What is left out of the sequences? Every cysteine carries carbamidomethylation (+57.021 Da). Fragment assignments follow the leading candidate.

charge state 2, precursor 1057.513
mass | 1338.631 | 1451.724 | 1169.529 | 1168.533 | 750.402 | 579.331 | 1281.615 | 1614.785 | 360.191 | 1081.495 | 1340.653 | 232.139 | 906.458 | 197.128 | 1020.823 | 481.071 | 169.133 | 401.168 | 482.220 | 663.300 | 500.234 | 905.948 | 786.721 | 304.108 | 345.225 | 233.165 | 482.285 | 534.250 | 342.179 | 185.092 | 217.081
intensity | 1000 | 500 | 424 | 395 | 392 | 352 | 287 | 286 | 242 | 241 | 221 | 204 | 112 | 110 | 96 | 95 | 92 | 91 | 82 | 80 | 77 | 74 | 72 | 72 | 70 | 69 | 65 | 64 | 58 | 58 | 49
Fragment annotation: 232.139 (y2), 345.225 (y3), 482.285 (y4), 579.331 (y5), 750.402 (y7), 1081.495 (y10), 1168.533 (y11), 1281.615 (y12), 1338.631 (y13), 1451.724 (y14), 1614.785 (y15), 905.948 (y17 2+), 217.081 (b2), 401.168 (b4), 500.234 (b5), 663.300 (b6), 482.220 (b5-H2O), 169.133 (internal PV-CO), 185.092 (internal SP), 197.128 (internal PV), 360.191 (internal PVY), 906.458 (y17 2+ isotope), 1169.529 (y11 isotope)
Peptide candidates: {"SESPVYLGLSSEDGNPHLGR": 0.99}
Modifications: none | Molecular formula: C90H140N26O33 | Theoretical neutral mass: 2113.0076 Da | Bonds covered: 14 of 19 | From protein: Resistance-Nodulation-Cell Division (RND) multidrug efflux membrane fusion protein MexE (mexE, Q9I0Y9) | Organism: Pseudomonas aeruginosa | Measured neutral mass: 2113.011 Da | Stretches of unproven order: S1-E2, S11-D13, G14-N15, G19-R20

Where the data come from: Material from Pseudomonas aeruginosa PAO1 was analysed. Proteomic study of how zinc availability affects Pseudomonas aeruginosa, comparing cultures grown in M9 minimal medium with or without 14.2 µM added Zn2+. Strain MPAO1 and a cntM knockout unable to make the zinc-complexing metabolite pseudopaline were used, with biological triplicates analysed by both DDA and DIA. Conditions of this sample: material: cells; medium: M9 minimal medium; time: 16 h (mid-log phase). Proteolytic enzyme: trypsin. Instrument = Q Exactive.